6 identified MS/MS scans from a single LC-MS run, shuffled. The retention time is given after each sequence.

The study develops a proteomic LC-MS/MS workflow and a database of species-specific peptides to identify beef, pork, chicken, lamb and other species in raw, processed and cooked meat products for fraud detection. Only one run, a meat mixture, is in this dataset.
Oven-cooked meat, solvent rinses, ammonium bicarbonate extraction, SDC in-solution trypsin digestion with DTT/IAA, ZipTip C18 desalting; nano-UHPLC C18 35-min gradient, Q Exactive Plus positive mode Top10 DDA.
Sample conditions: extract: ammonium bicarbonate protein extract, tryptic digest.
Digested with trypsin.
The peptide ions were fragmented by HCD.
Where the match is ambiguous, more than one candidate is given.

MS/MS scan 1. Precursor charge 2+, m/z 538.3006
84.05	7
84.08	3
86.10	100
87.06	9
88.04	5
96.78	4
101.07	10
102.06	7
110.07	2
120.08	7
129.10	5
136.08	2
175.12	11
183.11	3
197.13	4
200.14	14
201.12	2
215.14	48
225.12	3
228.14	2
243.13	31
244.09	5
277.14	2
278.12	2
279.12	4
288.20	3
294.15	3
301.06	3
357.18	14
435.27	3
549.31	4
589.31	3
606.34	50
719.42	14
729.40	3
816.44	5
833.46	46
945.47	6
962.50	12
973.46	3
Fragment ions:
m/z 86.10: Imm-L/I
m/z 606.34: y5
m/z 215.14: a2
m/z 833.46: y7
m/z 243.13: b2
m/z 357.18: b3
m/z 719.42: y6
m/z 200.14: internal NI-CO
m/z 962.50: y8
m/z 175.12: y1
m/z 87.06: Imm-N
m/z 84.05: Imm-E-H2O
m/z 102.06: Imm-E
m/z 120.08: Imm-F
m/z 244.09: internal EN
m/z 816.44: y7-NH3
m/z 549.31: y4
m/z 435.27: y3
m/z 288.20: y2
m/z 589.31: y5-NH3
m/z 225.12: b2-H2O
m/z 228.14: internal NI
Assignment: LENIGNFLR (firm)
Retention time: 39.9 min

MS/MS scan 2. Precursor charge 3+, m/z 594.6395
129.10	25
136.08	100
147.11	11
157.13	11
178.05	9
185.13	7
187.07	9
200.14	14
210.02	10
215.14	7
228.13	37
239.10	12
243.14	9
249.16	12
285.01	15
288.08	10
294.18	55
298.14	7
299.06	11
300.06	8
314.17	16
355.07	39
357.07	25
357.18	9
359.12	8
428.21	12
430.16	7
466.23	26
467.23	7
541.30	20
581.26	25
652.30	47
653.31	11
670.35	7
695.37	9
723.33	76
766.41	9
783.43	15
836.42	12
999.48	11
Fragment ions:
m/z 136.08: Imm-Y
m/z 723.33: y7
m/z 294.18: y2
m/z 652.30: y6
m/z 228.13: b2
m/z 466.23: y4
m/z 129.10: y1-H2O
m/z 581.26: y5
m/z 541.30: b5
m/z 314.17: internal LEA
m/z 783.43: b7
m/z 200.14: a2
m/z 428.21: internal NLEA
m/z 836.42: y8
m/z 157.13: internal AI-CO
m/z 999.48: y9
m/z 147.11: y1
m/z 288.08: internal DGD
m/z 357.18: internal NLE
m/z 766.41: b7-NH3
m/z 243.14: internal LE
m/z 187.07: internal AD
m/z 359.12: internal ADGD
m/z 185.13: internal AI
m/z 215.14: internal LE-CO
Assignment: LNLEAIEYLAADGDFK (firm)
Retention time: 48.4 min

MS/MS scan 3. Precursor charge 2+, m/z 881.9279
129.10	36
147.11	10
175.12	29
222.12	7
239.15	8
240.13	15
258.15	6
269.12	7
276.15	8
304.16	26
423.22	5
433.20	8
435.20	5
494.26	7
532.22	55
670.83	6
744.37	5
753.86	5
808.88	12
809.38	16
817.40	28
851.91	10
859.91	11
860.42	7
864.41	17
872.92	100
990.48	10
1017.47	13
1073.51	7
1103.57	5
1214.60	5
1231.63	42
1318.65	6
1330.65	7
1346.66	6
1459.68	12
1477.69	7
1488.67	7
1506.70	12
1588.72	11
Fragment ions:
m/z 872.92: parent-H2O 2+
m/z 532.22: b4
m/z 1231.63: y10
m/z 175.12: y1
m/z 817.40: y13 2+
m/z 304.16: y2
m/z 809.38: y13-NH3 2+ isotope
m/z 240.13: internal KE-H2O
m/z 808.88: y13-NH3 2+
m/z 1459.68: b12
m/z 1588.72: b13
m/z 990.48: y8
m/z 433.20: y3
m/z 1073.51: b9
m/z 1330.65: b11
m/z 1477.69: y12
m/z 269.12: b2-NH3
m/z 258.15: internal KE
m/z 1346.66: y11
m/z 1103.57: y9
m/z 1214.60: y10-NH3
Assignment: ERMDQITAQKEEER (firm)
Retention time: 24.5 min

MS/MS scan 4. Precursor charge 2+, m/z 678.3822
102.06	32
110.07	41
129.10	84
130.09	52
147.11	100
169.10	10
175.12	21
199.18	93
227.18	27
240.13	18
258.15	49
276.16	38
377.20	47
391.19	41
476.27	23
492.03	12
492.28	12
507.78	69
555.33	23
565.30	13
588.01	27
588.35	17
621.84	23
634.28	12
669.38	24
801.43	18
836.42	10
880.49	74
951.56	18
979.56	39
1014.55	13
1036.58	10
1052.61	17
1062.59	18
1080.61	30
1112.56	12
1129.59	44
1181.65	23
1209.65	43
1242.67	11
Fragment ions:
m/z 147.11: y1
m/z 199.18: a2
m/z 129.10: y1-H2O
m/z 880.49: b8
m/z 507.78: y9 2+
m/z 130.09: y1-NH3
m/z 258.15: y2-H2O
m/z 377.20: y3
m/z 1129.59: y10
m/z 1209.65: b11
m/z 979.56: b9
m/z 276.16: y2
m/z 102.06: Imm-E
m/z 1080.61: b10
m/z 227.18: b2
m/z 669.38: parent-H2O 2+
m/z 621.84: y11 2+
m/z 555.33: b5
m/z 476.27: y4
m/z 1181.65: a11
m/z 801.43: y7
m/z 951.56: a9
m/z 1062.59: b10-H2O
m/z 1052.61: a10
m/z 565.30: y10 2+
m/z 1014.55: y9
m/z 1112.56: y10-NH3
m/z 1242.67: y11
Assignment: IIDGRPVEVTEK (firm)
Retention time: 24.4 min

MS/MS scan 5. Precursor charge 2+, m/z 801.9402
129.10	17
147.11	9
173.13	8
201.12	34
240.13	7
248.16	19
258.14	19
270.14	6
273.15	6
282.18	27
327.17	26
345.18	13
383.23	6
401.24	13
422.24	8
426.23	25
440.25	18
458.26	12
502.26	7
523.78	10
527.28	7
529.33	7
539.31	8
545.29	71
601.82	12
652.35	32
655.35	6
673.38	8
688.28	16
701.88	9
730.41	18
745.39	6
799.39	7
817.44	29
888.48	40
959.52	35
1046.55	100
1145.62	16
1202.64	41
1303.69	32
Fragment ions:
m/z 1046.55: y11
m/z 545.29: y5
m/z 1202.64: y13
m/z 888.48: y9
m/z 959.52: y10
m/z 201.12: b2
m/z 652.35: y14 2+
m/z 1303.69: y14
m/z 817.44: y8
m/z 282.18: b3-H2O
m/z 426.23: internal KPAE
m/z 258.14: internal VTG
m/z 248.16: y2
m/z 440.25: b5-H2O
m/z 730.41: y7
m/z 129.10: y1-H2O
m/z 1145.62: y12
m/z 345.18: internal SVTG
m/z 401.24: b4
m/z 458.26: b5
m/z 601.82: y13 2+
m/z 523.78: y11 2+
m/z 701.88: y15 2+
m/z 147.11: y1
m/z 539.31: b6-H2O
m/z 173.13: a2
m/z 527.28: y5-H2O
m/z 240.13: internal VTG-H2O
m/z 273.15: internal SGK
m/z 383.23: b4-H2O
Assignment: LSVTGVSAASGKPAETK (firm)
Retention time: 26.8 min

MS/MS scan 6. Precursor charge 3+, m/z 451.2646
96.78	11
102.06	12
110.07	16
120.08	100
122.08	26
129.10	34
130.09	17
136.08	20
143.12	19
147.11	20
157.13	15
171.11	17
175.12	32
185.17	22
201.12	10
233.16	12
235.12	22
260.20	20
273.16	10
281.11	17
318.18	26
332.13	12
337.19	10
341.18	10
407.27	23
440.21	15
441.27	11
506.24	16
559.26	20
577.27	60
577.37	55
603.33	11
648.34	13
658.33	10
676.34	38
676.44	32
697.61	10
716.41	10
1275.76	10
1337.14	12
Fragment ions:
m/z 120.08: Imm-F
m/z 577.27: b6
m/z 577.37: y5
m/z 676.34: b7
m/z 129.10: y1-H2O
m/z 676.44: y6
m/z 318.18: internal GIF
m/z 407.27: y3
m/z 235.12: b2
m/z 147.11: y1
m/z 260.20: y2
m/z 559.26: b6-H2O
m/z 143.12: internal VA-CO
m/z 171.11: internal VA
m/z 130.09: y1-NH3
m/z 506.24: b5
m/z 110.07: Imm-H
m/z 440.21: internal PDGVA
m/z 648.34: a7
m/z 332.13: b3-H2O
m/z 658.33: b7-H2O
Assignment: HPDGVAVVGIFLK (firm)
Retention time: 42.5 min